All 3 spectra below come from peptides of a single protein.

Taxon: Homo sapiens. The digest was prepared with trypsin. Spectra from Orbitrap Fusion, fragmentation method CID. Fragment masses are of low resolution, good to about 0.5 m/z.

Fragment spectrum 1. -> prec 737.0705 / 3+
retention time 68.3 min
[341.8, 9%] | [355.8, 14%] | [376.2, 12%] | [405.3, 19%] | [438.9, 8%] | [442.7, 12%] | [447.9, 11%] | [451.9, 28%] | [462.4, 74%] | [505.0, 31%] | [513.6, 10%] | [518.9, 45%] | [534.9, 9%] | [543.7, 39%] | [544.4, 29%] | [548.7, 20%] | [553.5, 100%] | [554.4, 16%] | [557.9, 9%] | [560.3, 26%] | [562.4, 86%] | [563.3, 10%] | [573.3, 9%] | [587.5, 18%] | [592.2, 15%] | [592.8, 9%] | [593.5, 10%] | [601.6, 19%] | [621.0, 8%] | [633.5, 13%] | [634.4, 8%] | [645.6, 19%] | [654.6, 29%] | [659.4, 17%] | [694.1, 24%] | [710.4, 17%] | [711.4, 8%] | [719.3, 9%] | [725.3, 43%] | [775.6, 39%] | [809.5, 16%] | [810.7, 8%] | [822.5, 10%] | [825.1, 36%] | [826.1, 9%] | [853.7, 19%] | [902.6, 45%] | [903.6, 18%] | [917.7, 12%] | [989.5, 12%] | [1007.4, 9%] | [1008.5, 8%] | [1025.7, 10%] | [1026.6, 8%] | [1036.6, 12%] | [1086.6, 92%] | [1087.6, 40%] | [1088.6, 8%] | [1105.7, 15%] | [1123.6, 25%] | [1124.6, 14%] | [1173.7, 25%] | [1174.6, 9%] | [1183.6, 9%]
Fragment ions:
  355.8 b4^2
  376.2 y1
  405.3 b5^2
  451.9 y6^2
  462.4 b6^2
  518.9 b7^2
  543.7 y8^2
  553.5 b8-18^2
  562.4 b8^2
  573.3 b3
  587.5 y9^2
  633.5 y3
  645.6 b10-18^2
  654.6 b10^2
  694.1 b11-18^2
  710.4 b4
  711.4 b4 M+1
  809.5 b5
  810.7 b5 M+1
  902.6 y6
  903.6 y6 M+1
  917.7 b15^2
  989.5 y7
  1036.6 b7
  1086.6 y8
  1087.6 y8 M+1
  1105.7 b8-18
  1123.6 b8
  1124.6 b8 M+1
  1173.7 y9
  1174.6 y9 M+1
Proposed peptide: (tmt)-SQQHVNLSPSPATQEK(tmt) (confident)

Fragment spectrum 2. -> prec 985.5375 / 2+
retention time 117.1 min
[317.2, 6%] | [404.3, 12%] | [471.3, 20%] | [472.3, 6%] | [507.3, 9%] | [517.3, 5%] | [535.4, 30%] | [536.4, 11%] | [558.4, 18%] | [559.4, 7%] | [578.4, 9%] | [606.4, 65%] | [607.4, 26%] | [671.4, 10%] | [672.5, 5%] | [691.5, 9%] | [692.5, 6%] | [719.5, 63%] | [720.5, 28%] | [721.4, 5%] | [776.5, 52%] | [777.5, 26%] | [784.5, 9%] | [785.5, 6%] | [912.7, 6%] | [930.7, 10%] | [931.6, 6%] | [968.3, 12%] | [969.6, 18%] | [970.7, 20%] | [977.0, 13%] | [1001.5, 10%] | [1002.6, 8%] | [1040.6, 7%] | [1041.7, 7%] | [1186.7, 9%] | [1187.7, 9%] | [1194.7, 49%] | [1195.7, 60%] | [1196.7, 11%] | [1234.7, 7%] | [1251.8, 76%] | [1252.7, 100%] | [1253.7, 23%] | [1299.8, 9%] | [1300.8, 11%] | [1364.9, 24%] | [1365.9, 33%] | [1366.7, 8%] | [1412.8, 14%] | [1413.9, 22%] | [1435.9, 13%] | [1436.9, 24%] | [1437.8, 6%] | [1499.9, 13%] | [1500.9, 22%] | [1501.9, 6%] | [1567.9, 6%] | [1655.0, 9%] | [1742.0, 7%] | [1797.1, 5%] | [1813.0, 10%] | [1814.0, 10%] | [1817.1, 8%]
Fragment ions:
  404.3 b2
  471.3 y5
  472.3 y5 M+1
  507.3 a3
  517.3 b3-18
  535.4 b3
  536.4 b3 M+1
  558.4 y6
  559.4 y6 M+1
  578.4 a4
  606.4 b4
  607.4 b4 M+1
  671.4 y7
  672.5 y7 M+1
  691.5 a5
  719.5 b5
  720.5 b5 M+1
  776.5 b6
  777.5 b6 M+1
  784.5 y8
  785.5 y8 M+1
  930.7 b8
  931.6 b8 M+1
  969.6 y10
  1001.5 b9
  1002.6 b9 M+1
  1186.7 b11
  1194.7 y13
  1234.7 y14-17
  1251.8 y14
  1299.8 b12
  1364.9 y15
  1412.8 b13
  1435.9 y16
  1499.9 b14
Proposed peptide: (tmt)-SSMALGPGAGQLLSPGAAR (confident)

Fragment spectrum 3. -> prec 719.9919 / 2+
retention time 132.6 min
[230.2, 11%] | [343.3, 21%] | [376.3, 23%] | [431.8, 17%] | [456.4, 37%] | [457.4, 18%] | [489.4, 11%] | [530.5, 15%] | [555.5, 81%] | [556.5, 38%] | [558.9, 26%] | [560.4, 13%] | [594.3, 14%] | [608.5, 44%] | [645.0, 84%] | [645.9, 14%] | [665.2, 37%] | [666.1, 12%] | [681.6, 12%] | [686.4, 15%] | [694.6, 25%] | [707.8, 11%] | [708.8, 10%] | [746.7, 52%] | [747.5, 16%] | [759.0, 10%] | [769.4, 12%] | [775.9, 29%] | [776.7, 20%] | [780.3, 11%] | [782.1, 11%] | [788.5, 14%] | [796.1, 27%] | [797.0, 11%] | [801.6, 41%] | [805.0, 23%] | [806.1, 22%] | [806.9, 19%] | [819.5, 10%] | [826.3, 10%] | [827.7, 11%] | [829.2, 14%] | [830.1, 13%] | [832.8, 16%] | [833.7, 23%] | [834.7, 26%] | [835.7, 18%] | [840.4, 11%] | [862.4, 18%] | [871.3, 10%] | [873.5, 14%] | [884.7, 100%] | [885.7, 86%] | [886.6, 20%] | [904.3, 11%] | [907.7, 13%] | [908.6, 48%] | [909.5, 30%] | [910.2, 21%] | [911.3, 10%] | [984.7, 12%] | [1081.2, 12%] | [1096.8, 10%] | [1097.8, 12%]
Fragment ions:
  343.3 b1
  376.3 y1
  456.4 b2
  489.4 y2
  555.5 b3
  556.5 b3 M+1
  560.4 y3
  884.7 y6
  1096.8 y8
Proposed peptide: (tmt)-LLVPQVAIK(tmt) (confident)

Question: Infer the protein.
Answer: Transmembrane protein 200A (TMEM200A, Q86VY9).

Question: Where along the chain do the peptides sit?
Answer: SQQHVNLSPSPATQEK (22-37), SSMALGPGAGQLLSPGAAR (361-379), LLVPQVAIK (443-451).

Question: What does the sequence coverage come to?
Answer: Sequence coverage is 9% (44 of 491 residues).